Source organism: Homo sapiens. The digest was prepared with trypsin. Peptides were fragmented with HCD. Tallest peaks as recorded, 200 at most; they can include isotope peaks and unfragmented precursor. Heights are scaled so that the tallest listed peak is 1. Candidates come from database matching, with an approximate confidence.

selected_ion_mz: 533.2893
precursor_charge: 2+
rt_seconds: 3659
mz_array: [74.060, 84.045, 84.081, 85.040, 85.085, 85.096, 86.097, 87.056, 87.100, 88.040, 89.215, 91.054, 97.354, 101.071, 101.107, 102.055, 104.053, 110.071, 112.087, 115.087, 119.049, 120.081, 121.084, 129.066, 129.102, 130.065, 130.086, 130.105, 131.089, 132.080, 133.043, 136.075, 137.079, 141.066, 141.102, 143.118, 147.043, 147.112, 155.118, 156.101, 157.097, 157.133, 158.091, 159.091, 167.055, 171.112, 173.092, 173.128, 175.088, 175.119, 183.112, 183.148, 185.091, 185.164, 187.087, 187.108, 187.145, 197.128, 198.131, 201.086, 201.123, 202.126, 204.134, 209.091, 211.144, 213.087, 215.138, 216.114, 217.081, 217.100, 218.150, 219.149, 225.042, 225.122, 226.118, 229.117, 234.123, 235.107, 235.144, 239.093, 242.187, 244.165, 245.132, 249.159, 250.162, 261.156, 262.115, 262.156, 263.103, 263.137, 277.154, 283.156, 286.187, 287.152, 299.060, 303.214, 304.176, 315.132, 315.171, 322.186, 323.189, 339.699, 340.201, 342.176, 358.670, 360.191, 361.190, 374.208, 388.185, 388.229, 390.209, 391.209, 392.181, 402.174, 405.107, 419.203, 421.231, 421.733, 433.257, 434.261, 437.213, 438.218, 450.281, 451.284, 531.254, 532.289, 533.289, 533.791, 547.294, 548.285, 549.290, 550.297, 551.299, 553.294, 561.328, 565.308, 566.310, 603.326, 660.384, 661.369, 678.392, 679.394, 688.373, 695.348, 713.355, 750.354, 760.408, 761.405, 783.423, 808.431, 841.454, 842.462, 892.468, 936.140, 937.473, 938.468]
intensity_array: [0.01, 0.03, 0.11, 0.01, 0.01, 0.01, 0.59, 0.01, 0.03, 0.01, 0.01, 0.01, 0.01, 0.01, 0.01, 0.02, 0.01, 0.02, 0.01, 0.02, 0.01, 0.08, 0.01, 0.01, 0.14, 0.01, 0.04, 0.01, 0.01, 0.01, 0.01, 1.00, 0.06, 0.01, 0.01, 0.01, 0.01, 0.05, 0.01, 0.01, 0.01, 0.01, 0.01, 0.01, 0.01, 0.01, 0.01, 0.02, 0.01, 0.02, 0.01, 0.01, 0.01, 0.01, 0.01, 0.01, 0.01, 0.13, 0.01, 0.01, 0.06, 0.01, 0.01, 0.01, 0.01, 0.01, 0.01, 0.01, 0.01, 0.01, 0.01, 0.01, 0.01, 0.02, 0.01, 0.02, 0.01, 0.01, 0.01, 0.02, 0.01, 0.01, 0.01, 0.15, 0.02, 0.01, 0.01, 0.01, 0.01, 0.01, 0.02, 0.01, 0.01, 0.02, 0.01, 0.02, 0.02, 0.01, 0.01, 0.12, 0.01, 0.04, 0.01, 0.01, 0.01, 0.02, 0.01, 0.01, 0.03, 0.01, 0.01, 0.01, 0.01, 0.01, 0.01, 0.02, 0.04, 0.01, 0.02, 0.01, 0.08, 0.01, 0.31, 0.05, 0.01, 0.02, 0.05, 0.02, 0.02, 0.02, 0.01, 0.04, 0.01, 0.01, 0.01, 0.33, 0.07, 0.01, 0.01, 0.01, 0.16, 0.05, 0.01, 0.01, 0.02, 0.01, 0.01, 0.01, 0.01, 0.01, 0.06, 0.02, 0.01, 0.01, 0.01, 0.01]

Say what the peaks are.
84.045 (a1) | 84.081 (imm K-NH3) | 85.085 (imm K-NH3 13C) | 86.097 (imm L/I) | 87.100 (imm L/I 13C) | 88.040 (imm D) | 101.071 (imm Q) | 101.107 (imm K) | 112.087 (imm R-NH3) | 120.081 (imm F) | 121.084 (imm F 13C) | 129.102 (y1-H2O) | 130.086 (y1-NH3) | 130.105 (y1-H2O 13C) | 131.089 (y1-NH3 13C) | 136.075 (imm Y) | 137.079 (imm Y 13C) | 147.112 (y1) | 197.128 (a2) | 198.131 (a2 13C) | 201.123 (internal ID-CO) | 202.126 (internal ID-CO 13C) | 225.122 (b2) | 229.117 (internal ID) | 235.107 (internal DF-CO) | 249.159 (internal LY-CO) | 250.162 (internal LY-CO 13C) | 263.103 (internal DF) | 277.154 (internal LY) | 283.156 (y4(2+)) | 286.187 (y2-NH3) | 303.214 (y2) | 304.176 (internal FR) | 339.699 (y5(2+)) | 340.201 (y5(2+) 13C) | 360.191 (a3) | 361.190 (a3 13C) | 388.185 (b3) | 392.181 (internal YID) | 419.203 (internal DFR) | 421.231 (y6(2+)) | 421.733 (y6(2+) 13C) | 433.257 (y3-NH3) | 434.261 (y3-NH3 13C) | 450.281 (y3) | 451.284 (y3 13C) | 532.289 (internal IDFR) | 533.289 (precursor(2+)) | 533.791 (precursor(2+) 13C) | 547.294 (y4-H2O) | 548.285 (y4-NH3) | 549.290 (y4-NH3 13C) | 565.308 (y4) | 566.310 (y4 13C) | 660.384 (y5-H2O) | 661.369 (y5-NH3) | 678.392 (y5) | 679.394 (y5 13C) | 841.454 (y6) | 842.462 (y6 13C)

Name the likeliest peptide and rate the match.
[-17.0265]-QLYIDFRK, confident, 99%

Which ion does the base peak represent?
The ion imm Y gives the peak at m/z 136.075; it corresponds to the immonium ion of tyrosine.

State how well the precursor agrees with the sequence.
The calculated m/z comes out at 533.2900, for an error of -1.3 ppm.

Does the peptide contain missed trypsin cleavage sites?
Uncut after R7; total 1.

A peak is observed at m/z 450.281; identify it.
m/z 450.281 corresponds to y3, i.e. the last 3 residues (FRK), charge 1+.